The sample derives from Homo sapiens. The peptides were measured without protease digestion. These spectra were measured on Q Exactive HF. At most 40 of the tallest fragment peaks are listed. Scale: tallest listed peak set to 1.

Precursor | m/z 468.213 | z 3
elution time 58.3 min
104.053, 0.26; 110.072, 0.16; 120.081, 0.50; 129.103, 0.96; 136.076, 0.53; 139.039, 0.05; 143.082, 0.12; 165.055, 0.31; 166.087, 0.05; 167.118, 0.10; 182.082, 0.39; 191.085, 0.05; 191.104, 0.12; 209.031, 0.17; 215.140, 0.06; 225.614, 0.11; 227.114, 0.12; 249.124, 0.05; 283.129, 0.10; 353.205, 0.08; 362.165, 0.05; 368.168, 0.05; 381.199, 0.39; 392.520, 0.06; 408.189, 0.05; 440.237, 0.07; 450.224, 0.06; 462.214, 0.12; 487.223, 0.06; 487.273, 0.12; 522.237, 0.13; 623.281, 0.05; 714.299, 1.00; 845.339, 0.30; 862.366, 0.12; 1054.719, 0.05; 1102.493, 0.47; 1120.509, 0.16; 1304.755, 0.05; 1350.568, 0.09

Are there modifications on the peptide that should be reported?
None to report.

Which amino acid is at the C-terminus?
Tyrosine (Y)

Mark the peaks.
182.082 → y1
283.129 → y2
381.199 → b3
191.104 → b3++
714.299 → b6
845.339 → b7
487.223 → b8++
1120.509 → b9
227.114 → b2-NH3
450.224 → b4-H2O
225.614 → b4-H2O++
1102.493 → b9-H2O
353.205 → a3
462.214 → p-H2O+++
249.124 → int(FT)
522.237 → int(DMKF)
104.053 → imm M
110.072 → imm H
120.081 → imm F
136.076 → imm Y

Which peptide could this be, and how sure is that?
SRHSMDMKFTY
Confidence: near certain, 99%

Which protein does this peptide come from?
Endothelial PAS domain-containing protein 1 (EPAS1, Q99814), residues 246 to 256.

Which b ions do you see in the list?
b3, b6, b7, b8 and b9.

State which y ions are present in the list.
y1 and y2.